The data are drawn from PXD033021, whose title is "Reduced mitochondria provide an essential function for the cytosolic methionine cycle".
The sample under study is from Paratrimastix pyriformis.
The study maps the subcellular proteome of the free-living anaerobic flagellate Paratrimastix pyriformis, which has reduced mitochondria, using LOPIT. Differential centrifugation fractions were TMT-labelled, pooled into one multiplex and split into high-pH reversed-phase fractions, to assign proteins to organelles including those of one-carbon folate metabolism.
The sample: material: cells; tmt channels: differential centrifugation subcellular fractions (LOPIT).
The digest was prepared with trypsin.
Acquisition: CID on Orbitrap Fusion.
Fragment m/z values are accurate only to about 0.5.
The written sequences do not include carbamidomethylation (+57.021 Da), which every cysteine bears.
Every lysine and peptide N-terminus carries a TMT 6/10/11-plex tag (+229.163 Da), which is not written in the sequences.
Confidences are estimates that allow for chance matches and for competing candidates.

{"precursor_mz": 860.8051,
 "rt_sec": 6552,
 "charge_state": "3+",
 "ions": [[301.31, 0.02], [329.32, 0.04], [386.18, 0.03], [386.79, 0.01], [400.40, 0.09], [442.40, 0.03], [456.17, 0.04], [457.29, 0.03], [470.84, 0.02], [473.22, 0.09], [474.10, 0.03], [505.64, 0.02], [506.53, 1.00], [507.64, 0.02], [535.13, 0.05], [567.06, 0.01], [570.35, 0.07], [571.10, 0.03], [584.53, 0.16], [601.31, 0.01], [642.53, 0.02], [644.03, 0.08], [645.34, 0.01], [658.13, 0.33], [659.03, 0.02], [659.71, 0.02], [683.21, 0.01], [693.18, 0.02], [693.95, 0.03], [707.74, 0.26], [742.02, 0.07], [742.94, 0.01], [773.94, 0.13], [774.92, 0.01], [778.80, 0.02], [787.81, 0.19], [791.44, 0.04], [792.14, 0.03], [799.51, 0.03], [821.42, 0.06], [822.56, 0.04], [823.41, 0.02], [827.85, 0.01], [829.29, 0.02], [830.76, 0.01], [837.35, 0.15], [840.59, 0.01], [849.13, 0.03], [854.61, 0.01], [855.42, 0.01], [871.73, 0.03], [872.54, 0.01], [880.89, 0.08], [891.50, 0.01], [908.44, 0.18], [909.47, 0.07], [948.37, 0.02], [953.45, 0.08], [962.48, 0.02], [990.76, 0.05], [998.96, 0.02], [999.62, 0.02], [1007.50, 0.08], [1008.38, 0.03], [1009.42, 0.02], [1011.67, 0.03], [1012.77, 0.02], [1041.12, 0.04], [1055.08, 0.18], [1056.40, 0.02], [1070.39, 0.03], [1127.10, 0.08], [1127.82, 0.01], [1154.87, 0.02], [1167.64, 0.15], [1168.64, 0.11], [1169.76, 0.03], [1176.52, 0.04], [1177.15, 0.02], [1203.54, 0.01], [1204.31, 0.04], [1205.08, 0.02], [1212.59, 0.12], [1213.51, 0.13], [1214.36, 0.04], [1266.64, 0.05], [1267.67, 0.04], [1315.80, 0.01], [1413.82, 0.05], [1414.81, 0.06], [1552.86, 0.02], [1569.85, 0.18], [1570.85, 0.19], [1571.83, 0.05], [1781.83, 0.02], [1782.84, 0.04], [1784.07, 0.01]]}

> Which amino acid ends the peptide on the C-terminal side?
Arginine, i.e. R.

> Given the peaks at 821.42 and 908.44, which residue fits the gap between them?
The spacing of 87.02 matches serine (S), whose residue mass is 87.03.

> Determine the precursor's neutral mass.
The value is 2579.393 Da, the product of (m/z − 1.00728) and 3.

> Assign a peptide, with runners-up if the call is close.
1. VLKPDGVFVCVSYGQPSNR 99%

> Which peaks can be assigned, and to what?
b1 = 329.32 | b3++ = 400.40 | b2 = 442.40 | y4-NH3 = 456.17 | y4 = 473.22 | y4 13C = 474.10 | b5++ = 506.53 | b6++ = 535.13 | y10++ or b7++ = 584.53 | b8++ or y6 = 658.13 | b9++ or y12++ = 707.74 | b10++ = 787.81 | b3 = 799.51 | y7 = 821.42 | y7 13C = 822.56 | b11++ = 837.35 | y8 = 908.44 | y8 13C = 909.47 | b13-H2O++ or b13-NH3++ = 953.45 | b14++ = 990.76 | y9 = 1007.50 | y9 13C = 1008.38 | b5 = 1011.67 | b5 13C = 1012.77 | b15++ = 1055.08 | y17++ = 1070.39 | y10 or b7 = 1167.64 | y11 = 1266.64 | y11 13C = 1267.67 | y14 = 1569.85 | y14 13C = 1570.85 | y16 = 1781.83

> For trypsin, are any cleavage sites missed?
The peptide contains none.

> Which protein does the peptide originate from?
Methyltransferase type 11 domain-containing protein (PAPYR_6439, A0ABQ8UF84), residues 139 to 157.

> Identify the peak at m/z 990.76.
The peak at m/z 990.76 is the ion b14++, which here means the first 14 residues (VLKPDGVFVCVSYG), charge 2+.

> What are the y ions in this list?
y4, y7, y8, y9, y11, y14, y16 and y17.